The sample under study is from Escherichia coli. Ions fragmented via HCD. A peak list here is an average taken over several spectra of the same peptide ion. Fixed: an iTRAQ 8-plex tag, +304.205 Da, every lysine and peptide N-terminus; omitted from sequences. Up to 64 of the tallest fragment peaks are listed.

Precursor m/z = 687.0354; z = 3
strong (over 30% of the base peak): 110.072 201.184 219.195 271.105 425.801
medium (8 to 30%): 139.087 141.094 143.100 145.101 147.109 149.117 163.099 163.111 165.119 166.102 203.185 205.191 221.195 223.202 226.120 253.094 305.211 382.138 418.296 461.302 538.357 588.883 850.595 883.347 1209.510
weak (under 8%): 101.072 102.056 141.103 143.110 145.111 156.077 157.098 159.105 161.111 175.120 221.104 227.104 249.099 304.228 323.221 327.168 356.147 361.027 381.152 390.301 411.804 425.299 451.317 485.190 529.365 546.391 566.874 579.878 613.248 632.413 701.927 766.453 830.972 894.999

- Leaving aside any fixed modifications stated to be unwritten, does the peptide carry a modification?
  None.

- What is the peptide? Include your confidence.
  1. LKPQTPEEEQHD: 99%

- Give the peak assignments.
  101.072 → imm. Q
102.056 → imm. E
110.072 → imm. H
226.120 → int. PQ
227.104 → int. PE
253.094 → y2-H2O
271.105 → y2
305.211 → intact tag
327.168 → int. PQT
356.147 → int. PEE
381.152 → y3-H2O
382.138 → y3-NH3
390.301 → a1
418.296 → b1
425.801 → b2++
485.190 → int. PEEE
538.357 → b4++
579.878 → b5-H2O++
588.883 → b5++
613.248 → int. PEEEQ
701.927 → b7++
766.453 → b8++
830.972 → b9++
850.595 → b2
883.347 → y7
894.999 → b10++
1209.510 → y10

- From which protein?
  UDP-N-acetylmuramate--L-alanine ligase (murC, P17952), residues 480 to 491.

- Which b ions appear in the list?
  b1, b2, b4, b5, b7, b8, b9 and b10.